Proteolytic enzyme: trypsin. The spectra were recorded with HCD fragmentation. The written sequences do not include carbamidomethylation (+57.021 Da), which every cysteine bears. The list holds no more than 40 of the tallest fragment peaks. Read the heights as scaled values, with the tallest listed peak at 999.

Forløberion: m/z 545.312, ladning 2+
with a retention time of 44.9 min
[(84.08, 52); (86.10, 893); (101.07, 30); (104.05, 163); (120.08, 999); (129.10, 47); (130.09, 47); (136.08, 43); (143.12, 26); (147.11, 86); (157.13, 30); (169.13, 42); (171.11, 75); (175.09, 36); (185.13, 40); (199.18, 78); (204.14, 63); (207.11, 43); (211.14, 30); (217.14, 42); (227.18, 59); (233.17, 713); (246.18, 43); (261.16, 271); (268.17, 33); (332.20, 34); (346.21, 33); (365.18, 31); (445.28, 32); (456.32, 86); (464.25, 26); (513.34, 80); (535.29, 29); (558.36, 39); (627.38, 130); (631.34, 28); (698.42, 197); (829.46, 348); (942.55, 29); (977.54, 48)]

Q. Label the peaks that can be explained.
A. immonium K-NH3 = 84.08, immonium L/I = 86.10, immonium M = 104.05, immonium F = 120.08, y1-H2O = 129.10, y1-NH3 = 130.09, y1 = 147.11, internal PL = 211.14, a2 = 233.17, y2 = 246.18, b2 = 261.16, internal GPL = 268.17, y4 = 456.32, y5 = 513.34, y6 = 627.38, y7 = 698.42, y8 = 829.46, y9 = 942.55

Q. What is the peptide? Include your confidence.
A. FLMANGPLVK
Confidence in the match: very high, 99%

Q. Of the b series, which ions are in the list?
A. b2.